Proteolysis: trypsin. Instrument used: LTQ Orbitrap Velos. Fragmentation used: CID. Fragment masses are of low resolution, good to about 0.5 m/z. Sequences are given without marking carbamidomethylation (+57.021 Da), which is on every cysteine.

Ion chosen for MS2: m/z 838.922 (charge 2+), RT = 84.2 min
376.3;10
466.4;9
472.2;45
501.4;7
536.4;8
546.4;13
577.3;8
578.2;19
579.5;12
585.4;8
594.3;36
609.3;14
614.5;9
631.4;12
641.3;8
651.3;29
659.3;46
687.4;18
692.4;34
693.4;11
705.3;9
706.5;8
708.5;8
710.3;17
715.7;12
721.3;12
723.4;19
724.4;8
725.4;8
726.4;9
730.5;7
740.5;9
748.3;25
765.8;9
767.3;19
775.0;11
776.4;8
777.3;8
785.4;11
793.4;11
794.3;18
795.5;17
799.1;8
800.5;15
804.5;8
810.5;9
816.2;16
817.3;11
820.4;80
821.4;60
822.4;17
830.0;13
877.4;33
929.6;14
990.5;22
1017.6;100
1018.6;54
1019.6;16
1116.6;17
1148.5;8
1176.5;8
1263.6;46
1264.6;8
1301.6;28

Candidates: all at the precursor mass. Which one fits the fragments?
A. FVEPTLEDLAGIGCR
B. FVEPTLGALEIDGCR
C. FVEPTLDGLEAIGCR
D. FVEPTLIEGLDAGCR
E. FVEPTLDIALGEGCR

Chosen: D (FVEPTLIEGLDAGCR). b and y ion matches: 8 for A, 7 for B, 8 for C, 12 for D and 8 for E.

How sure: firm
Ion assignments:
- a6+, 659.3
- y8+, 877.4
- y12++, 651.3
- y12+, 1301.6
- y7+, 748.3
- y9+, 990.5
- y5+, 578.2
- b6+, 687.4
- b7+, 800.5
- b8+, 929.6
- precursor-H2O++, 830.0
- b3+, 376.3